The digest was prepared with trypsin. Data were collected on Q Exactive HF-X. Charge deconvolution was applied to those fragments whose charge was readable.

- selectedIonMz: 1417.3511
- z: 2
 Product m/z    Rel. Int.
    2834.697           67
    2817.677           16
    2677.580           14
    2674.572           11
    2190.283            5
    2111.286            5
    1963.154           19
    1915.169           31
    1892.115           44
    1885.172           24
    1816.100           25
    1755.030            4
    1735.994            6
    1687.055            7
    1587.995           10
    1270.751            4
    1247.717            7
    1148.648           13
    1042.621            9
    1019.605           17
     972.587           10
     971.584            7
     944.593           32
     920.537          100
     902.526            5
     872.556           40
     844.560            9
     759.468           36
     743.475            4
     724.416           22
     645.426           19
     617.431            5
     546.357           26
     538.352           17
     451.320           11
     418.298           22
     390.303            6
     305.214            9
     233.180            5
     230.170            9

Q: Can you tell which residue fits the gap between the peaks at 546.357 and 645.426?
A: The interval measures 99.069 and matches valine (V), residue mass 99.068.

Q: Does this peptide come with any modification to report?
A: Yes. What should be reported: a TMTpro tag on the N-terminus, a TMTpro tag on K9 and a TMTpro tag on K18.

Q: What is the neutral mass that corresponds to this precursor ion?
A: From (m/z − 1.00728) × 2 we get 2832.688 Da.

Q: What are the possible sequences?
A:
1) [TMTpro]-LQVNIAPNK[TMTpro]VEVPVGESK[TMTpro], probability 99%

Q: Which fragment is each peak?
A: 451.320 is y1; 538.352 is y2; 724.416 is y4; 920.537 is y6; 1019.605 is y7; 1148.648 is y8; 1247.717 is y9; 418.298 is b1; 546.357 is b2; 645.426 is b3; 759.468 is b4; 872.556 is b5; 902.526 is y6-H2O; 390.303 is a1; 617.431 is a3; 844.560 is a5; 743.475 is int. PNK[TMTpro]V; 971.584 is int. PNK[TMTpro]VEV; 305.214 is tag ion

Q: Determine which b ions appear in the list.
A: b1, b2, b3, b4 and b5.

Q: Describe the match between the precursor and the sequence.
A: m/z (calc) = 1417.3520; error = -0.6 ppm.